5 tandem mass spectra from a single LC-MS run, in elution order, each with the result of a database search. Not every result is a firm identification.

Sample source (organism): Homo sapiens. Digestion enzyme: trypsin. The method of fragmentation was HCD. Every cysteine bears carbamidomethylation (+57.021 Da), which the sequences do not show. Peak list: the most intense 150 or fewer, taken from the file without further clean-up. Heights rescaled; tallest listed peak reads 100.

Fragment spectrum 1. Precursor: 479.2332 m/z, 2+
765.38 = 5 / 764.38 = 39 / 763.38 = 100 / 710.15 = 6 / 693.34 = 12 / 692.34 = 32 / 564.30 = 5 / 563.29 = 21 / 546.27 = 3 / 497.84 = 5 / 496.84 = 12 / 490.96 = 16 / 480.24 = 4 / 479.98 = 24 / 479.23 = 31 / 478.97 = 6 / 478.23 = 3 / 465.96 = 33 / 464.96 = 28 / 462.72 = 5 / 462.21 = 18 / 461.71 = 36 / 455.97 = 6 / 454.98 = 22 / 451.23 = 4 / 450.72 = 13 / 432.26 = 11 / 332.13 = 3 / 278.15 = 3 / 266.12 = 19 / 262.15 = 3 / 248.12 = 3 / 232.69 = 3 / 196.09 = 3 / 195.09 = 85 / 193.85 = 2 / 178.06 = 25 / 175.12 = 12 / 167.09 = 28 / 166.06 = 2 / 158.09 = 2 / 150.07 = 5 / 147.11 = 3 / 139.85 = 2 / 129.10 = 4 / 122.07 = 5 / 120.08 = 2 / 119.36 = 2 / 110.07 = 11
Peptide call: GHAEMAVSR
P(correct): 99%
Theoretical neutral mass: 956.4498 Da
Source protein: Uncharacterized protein KIAA0930 (KIAA0930, Q6ICG6)
Residues: 252-260
Residues the ladder does not order: A6-V7
Assigned peaks: 110.07: imm. H, 158.09: y1-NH3, 167.09: a2, 175.12: y1, 195.09: b2, 196.09: b2 isotope, 248.12: b3-H2O, 262.15: y2, 266.12: b3, 332.13: internal-AEM, 432.26: y4, 450.72: y8^2+, 451.23: y8^2+ isotope, 479.23: precursor^2+, 546.27: y5-NH3, 563.29: y5, 564.30: y5 isotope, 692.34: y6, 693.34: y6 isotope, 763.38: y7, 764.38: y7 isotope, 765.38: y7 2nd isotope

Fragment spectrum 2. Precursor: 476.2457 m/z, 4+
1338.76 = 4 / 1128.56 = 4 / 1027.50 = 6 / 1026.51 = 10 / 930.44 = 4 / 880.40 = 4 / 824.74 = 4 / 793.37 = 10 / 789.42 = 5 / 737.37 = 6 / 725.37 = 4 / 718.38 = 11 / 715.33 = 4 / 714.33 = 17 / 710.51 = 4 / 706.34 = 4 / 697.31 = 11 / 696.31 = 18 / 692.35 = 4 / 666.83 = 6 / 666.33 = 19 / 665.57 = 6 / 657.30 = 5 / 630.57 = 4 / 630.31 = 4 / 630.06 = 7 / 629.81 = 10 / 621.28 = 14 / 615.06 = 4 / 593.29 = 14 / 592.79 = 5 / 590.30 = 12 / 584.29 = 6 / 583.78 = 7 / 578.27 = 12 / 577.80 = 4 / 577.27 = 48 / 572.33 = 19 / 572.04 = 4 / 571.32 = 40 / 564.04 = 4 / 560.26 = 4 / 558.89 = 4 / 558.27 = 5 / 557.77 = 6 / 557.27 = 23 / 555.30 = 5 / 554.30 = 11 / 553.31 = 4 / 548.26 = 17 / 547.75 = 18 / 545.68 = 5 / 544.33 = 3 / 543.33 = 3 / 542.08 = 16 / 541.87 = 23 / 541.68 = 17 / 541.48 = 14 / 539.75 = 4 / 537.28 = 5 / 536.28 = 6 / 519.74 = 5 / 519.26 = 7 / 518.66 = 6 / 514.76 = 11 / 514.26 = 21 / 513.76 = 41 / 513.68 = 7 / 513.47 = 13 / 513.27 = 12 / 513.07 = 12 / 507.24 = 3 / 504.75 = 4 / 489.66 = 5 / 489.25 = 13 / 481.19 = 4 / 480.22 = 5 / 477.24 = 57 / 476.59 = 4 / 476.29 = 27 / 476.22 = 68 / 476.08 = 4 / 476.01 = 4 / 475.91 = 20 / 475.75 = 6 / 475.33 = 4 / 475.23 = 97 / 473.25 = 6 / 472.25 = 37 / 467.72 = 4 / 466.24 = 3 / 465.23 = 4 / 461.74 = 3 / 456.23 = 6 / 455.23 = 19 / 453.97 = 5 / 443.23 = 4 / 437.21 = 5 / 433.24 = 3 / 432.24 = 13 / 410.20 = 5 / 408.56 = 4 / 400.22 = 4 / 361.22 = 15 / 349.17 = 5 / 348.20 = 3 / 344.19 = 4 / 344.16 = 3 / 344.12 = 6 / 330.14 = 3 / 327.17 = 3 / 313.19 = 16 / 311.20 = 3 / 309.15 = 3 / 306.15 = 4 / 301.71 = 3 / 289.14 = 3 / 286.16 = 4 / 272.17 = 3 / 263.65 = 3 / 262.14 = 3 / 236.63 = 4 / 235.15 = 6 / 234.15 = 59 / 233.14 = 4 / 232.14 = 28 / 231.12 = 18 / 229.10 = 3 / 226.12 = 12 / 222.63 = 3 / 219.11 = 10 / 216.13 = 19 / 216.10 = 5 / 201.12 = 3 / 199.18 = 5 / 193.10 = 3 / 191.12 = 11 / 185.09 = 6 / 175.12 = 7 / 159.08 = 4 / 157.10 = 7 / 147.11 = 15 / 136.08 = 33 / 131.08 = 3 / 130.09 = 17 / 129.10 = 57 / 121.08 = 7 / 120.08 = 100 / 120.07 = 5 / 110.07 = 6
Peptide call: KSQQVFASPSKHPMDSK
P(correct): 99%
Theoretical neutral mass: 1900.9465 Da
Source protein: Uncharacterized protein KIAA0930 (KIAA0930, Q6ICG6)
Residues: 136-152
Residues the ladder does not order: K1-S2, S10-K11
Assigned peaks: 110.07: imm. H, 120.08: imm. F, 121.08: imm. F isotope, 129.10: y1-H2O, 130.09: y1-NH3, 131.08: internal-AS-CO, 147.11: y1, 157.10: internal-SP-CO, 159.08: internal-AS, 185.09: internal-SP, 191.12: internal-FA-CO, 216.10: internal-SQ, 216.13: b2, 219.11: internal-FA, 234.15: y2, 235.15: y2 isotope, 236.63: b4^2+, 286.16: b5^2+, 289.14: y5^2+, 306.15: internal-FAS, 313.19: internal-PSK, 327.17: b3-NH3, 344.19: b3, 349.17: y3, 400.22: internal-SPSK, 443.23: internal-SQQV, 455.23: b4-NH3, 456.23: b4-NH3 isotope, 465.23: y8^2+, 472.25: b4, 473.25: b4 isotope, 480.22: y4, 481.19: internal-HPMD, 504.75: y9-H2O^2+, 513.76: y9^2+, 514.26: y9^2+ isotope, 514.76: y9^2+ 2nd isotope, 543.33: a5, 553.31: b5-H2O, 554.30: b5-NH3, 555.30: b5-NH3 isotope, 557.27: y10^2+, 557.77: y10^2+ isotope, 558.27: y10^2+ 2nd isotope, 571.32: b5, 572.33: b5 isotope, 577.27: y5, 578.27: y5 isotope, 583.78: y11-H2O^2+, 584.29: y11-H2O^2+ isotope, 592.79: y11^2+, 666.33: y12^2+, 666.83: y12^2+ isotope, 696.31: y6-H2O, 697.31: y6-H2O isotope, 714.33: y6, 715.33: y6 isotope, 718.38: b6, 789.42: b7, 1026.51: y9, 1027.50: y9 isotope

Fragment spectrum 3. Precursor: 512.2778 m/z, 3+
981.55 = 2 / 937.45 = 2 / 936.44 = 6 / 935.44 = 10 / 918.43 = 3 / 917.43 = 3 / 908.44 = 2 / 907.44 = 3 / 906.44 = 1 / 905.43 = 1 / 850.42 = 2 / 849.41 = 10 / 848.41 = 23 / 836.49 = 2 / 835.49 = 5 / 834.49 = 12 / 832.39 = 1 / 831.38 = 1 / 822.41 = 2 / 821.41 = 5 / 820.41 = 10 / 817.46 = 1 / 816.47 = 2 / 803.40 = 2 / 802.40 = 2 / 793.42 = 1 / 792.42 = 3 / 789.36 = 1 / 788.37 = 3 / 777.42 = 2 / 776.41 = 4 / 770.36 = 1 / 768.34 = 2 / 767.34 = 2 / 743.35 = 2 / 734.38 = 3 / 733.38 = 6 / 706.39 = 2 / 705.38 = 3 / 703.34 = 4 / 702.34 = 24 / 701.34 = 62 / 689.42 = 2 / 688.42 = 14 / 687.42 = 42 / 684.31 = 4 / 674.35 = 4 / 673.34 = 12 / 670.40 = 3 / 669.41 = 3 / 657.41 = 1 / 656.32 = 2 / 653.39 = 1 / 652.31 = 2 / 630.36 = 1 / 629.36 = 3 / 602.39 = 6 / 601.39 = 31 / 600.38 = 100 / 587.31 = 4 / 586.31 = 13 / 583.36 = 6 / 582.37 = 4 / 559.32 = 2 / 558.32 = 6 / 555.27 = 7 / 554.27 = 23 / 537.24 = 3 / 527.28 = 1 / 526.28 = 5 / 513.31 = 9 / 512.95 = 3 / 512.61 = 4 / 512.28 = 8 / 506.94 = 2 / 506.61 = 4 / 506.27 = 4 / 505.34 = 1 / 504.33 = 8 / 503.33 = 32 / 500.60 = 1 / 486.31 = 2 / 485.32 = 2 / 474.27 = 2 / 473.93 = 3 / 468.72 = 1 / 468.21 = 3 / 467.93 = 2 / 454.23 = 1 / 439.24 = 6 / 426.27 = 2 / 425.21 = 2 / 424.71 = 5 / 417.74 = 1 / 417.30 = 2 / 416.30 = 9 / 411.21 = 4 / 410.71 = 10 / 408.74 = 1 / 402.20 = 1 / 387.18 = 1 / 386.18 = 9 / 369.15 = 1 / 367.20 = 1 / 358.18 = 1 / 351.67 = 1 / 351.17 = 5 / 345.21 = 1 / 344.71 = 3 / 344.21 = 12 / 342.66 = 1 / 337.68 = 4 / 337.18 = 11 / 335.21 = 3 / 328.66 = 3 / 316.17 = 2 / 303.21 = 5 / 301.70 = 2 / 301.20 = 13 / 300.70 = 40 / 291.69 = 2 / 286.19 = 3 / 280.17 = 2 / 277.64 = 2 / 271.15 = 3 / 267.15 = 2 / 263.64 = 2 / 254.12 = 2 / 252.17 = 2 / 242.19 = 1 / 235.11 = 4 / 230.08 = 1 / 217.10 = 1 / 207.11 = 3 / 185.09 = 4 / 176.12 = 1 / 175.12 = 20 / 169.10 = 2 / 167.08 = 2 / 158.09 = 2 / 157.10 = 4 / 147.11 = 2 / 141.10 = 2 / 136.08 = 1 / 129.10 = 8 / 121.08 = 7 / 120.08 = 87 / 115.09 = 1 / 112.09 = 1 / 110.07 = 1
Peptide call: NN(deam)RPAFFSPSLKR
P(correct): 60%
Also possible: N(deam)NRPAFFSPSLKR (prob. 40%)
Source protein: Uncharacterized protein KIAA0930 (KIAA0930, Q6ICG6)
Residues: 297-309
Assigned peaks for the leading candidate: 112.09: imm. R-NH3, 120.08: imm. F, 121.08: imm. F isotope, 141.10: internal-PA-CO, 157.10: internal-SP-CO, 158.09: y1-NH3, 167.08: internal-SP-H2O, 169.10: internal-PA, 175.12: y1, 176.12: y1 isotope, 185.09: internal-SP, 207.11: internal-FS-CO, 217.10: internal-FS-H2O, 230.08: b2, 235.11: internal-FS, 242.19: internal-LK, 252.17: y4^2+, 277.64: b5^2+, 286.19: y2-NH3, 291.69: y5-H2O^2+, 300.70: y5^2+, 301.20: y5^2+ isotope, 301.70: y5^2+ 2nd isotope, 303.21: y2, 316.17: internal-PAF, 335.21: y6-H2O^2+, 342.66: b6-NH3^2+, 344.21: y6^2+, 344.71: y6^2+ isotope, 345.21: y6^2+ 2nd isotope, 351.17: b6^2+, 351.67: b6^2+ isotope, 358.18: a3, 369.15: b3-NH3, 386.18: b3, 387.18: b3 isotope, 408.74: y7-H2O^2+, 416.30: y3, 417.30: y3 isotope, 417.74: y7^2+, 424.71: b7^2+, 425.21: b7^2+ isotope, 426.27: internal-PSLK, 485.32: y4-H2O, 486.31: y4-NH3, 503.33: y4, 504.33: y4 isotope, 505.34: y4 2nd isotope, 506.27: precursor-H2O^3+, 506.61: precursor-H2O^3+ isotope, 506.94: precursor-H2O^3+ 2nd isotope, 512.28: precursor^3+, 512.61: precursor^3+ isotope, 512.95: precursor^3+ 2nd isotope, 526.28: a5, 527.28: a5 isotope, 537.24: b5-NH3, 554.27: b5, 555.27: b5 isotope, 582.37: y5-H2O, 583.36: y5-NH3, 600.38: y5, 601.39: y5 isotope, 602.39: y5 2nd isotope, 669.41: y6-H2O, 673.34: a6, 674.35: a6 isotope, 684.31: b6-NH3, 687.42: y6, 688.42: y6 isotope, 689.42: y6 2nd isotope, 701.34: b6, 702.34: b6 isotope, 703.34: b6 2nd isotope, 816.47: y7-H2O, 817.46: y7-NH3, 820.41: a7, 821.41: a7 isotope, 822.41: a7 2nd isotope, 831.38: b7-NH3, 832.39: b7-NH3 isotope, 834.49: y7, 835.49: y7 isotope, 836.49: y7 2nd isotope, 848.41: b7, 849.41: b7 isotope, 850.42: b7 2nd isotope, 907.44: a8, 908.44: a8 isotope, 917.43: b8-H2O, 918.43: b8-H2O isotope, 935.44: b8, 936.44: b8 isotope, 937.45: b8 2nd isotope, 981.55: y8

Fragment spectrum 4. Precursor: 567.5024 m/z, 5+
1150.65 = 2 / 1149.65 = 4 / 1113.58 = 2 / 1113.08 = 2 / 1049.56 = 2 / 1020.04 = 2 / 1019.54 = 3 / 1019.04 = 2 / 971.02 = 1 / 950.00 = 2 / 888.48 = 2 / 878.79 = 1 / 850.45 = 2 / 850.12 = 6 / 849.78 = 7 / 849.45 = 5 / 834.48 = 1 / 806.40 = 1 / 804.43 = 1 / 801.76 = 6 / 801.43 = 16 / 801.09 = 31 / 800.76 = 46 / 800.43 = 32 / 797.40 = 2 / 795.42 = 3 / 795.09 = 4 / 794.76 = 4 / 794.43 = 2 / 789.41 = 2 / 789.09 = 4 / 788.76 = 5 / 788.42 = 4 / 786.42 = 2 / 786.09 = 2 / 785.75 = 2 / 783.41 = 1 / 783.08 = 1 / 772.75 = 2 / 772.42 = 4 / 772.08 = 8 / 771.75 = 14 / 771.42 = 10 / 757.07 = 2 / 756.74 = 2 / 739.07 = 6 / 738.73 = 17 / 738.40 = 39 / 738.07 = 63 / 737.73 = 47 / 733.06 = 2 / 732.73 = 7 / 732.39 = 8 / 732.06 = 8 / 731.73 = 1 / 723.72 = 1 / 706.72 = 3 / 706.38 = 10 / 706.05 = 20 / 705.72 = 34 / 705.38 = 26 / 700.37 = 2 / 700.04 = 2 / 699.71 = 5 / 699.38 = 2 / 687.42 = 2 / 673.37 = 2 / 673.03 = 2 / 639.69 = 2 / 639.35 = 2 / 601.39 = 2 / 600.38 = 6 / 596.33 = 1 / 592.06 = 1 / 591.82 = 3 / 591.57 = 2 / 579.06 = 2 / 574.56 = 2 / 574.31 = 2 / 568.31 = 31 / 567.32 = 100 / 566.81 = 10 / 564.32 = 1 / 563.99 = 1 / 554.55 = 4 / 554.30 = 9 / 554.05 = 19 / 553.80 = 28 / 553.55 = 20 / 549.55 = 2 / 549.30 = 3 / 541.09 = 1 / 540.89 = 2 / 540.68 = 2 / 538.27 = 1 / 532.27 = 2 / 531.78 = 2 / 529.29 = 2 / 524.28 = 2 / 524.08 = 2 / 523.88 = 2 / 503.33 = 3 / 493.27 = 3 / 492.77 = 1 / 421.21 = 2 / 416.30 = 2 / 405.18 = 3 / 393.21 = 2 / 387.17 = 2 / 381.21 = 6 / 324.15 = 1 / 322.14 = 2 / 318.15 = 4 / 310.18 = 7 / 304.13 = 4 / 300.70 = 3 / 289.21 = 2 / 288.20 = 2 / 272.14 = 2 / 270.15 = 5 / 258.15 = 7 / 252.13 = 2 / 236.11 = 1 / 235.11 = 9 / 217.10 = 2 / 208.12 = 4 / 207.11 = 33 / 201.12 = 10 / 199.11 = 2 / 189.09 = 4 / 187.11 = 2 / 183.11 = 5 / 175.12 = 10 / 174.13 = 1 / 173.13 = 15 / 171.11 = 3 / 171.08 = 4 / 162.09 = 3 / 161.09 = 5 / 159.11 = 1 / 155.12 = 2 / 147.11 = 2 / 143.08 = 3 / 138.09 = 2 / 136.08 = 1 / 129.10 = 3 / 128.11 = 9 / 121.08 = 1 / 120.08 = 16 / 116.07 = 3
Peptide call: VTSFSTPPTPERNNRPAFFSPSLKR
P(correct): 99%
Theoretical neutral mass: 2832.4671 Da
Source protein: Uncharacterized protein KIAA0930 (KIAA0930, Q6ICG6)
Residues: 285-309
Residues the ladder does not order: V1-T2, P10-E11, R12-R15, P16-F18, L23-K24
Assigned peaks: 120.08: imm. F, 121.08: imm. F isotope, 161.09: internal-TS-CO, 171.08: internal-TS-H2O, 171.11: internal-TP-CO, 173.13: a2, 174.13: a2 isotope, 175.12: y1, 183.11: b2-H2O, 189.09: internal-TS, 199.11: internal-TP, 201.12: b2, 207.11: internal-SF-CO, 208.12: internal-SF-CO isotope, 217.10: internal-SF-H2O, 235.11: internal-SF, 236.11: internal-SF isotope, 270.15: b3-H2O, 300.70: y5^2+, 304.13: internal-SFS-H2O, 322.14: internal-SFS, 393.21: internal-PPTP, 416.30: y3, 503.33: y4, 563.99: y14^3+, 600.38: y5, 601.39: y5 isotope, 639.35: y16^3+, 639.69: y16^3+ isotope, 673.03: y17^3+, 687.42: y6, 705.38: y18^3+, 705.72: y18^3+ isotope, 706.05: y18^3+ 2nd isotope, 706.38: y18^3+ 3rd isotope, 737.73: y19^3+, 738.07: y19^3+ isotope, 738.40: y19^3+ 2nd isotope, 738.73: y19^3+ 3rd isotope, 771.42: y20^3+, 771.75: y20^3+ isotope, 772.08: y20^3+ 2nd isotope, 772.42: y20^3+ 3rd isotope, 800.43: y21^3+, 800.76: y21^3+ isotope, 801.09: y21^3+ 2nd isotope, 801.43: y21^3+ 3rd isotope, 834.48: y7, 849.45: y22^3+, 849.78: y22^3+ isotope, 850.12: y22^3+ 2nd isotope, 850.45: y22^3+ 3rd isotope, 950.00: y16-NH3^2+, 1149.65: y10, 1150.65: y10 isotope

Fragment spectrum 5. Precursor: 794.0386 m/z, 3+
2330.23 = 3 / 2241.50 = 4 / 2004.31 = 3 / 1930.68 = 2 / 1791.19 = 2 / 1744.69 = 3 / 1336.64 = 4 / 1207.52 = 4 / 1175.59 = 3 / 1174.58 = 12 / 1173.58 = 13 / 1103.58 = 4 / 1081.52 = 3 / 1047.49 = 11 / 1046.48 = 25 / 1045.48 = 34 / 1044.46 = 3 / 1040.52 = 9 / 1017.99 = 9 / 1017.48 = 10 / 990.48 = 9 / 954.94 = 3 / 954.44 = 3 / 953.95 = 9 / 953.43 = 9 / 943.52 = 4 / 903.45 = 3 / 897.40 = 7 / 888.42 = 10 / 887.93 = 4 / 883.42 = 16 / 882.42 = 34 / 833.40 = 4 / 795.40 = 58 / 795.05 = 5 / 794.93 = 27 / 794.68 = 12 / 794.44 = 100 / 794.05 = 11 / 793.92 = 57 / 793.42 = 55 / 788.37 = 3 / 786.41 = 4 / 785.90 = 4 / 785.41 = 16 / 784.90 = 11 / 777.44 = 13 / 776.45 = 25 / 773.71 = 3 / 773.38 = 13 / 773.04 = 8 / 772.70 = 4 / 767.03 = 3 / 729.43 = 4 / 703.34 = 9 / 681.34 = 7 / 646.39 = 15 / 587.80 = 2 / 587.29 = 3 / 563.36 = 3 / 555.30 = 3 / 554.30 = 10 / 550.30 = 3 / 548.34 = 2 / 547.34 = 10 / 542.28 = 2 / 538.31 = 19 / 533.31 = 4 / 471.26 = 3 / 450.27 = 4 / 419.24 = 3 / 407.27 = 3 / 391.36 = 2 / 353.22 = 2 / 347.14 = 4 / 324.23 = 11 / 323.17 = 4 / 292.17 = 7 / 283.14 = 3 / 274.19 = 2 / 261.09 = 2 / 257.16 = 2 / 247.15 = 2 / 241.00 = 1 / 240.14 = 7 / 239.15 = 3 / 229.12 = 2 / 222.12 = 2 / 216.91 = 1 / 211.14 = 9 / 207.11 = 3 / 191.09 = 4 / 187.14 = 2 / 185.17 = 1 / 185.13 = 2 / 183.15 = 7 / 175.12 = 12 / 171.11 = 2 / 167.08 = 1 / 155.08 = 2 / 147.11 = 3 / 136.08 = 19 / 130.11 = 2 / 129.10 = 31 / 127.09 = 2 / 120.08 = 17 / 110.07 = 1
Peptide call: M(ox)AQKMSFGFYKYSNMEFVR
P(correct): 99%
Theoretical neutral mass: 2379.0850 Da
Source protein: Uncharacterized protein KIAA0930 (KIAA0930, Q6ICG6)
Residues: 226-244
Residues the ladder does not order: M1-A2, S6-G8, S13-N14, E16-F17
Assigned peaks: 120.08: imm. F, 136.08: imm. Y, 155.08: b2-CH4SO, 175.12: y1, 191.09: a2, 229.12: b4-H2O^2+, 257.16: y2-NH3, 274.19: y2, 283.14: b3-CH4SO, 347.14: b3, 550.30: y4, 587.29: y9^2+, 681.34: y5, 772.70: precursor-CH4SO^3+, 773.04: precursor-CH4SO^3+ isotope, 773.38: precursor-CH4SO^3+ 2nd isotope, 773.71: precursor-CH4SO^3+ 3rd isotope, 788.37: precursor-NH3^3+, 833.40: b8-CH4SO, 882.42: y7, 883.42: y7 isotope, 887.93: y14^2+, 897.40: b8, 953.43: y15^2+, 1017.48: y16^2+, 1017.99: y16^2+ isotope, 1044.46: b9, 1045.48: y8, 1046.48: y8 isotope, 1047.49: y8 2nd isotope, 1081.52: y17^2+, 1173.58: y9, 1174.58: y9 isotope, 1175.59: y9 2nd isotope, 1207.52: b10, 1336.64: y10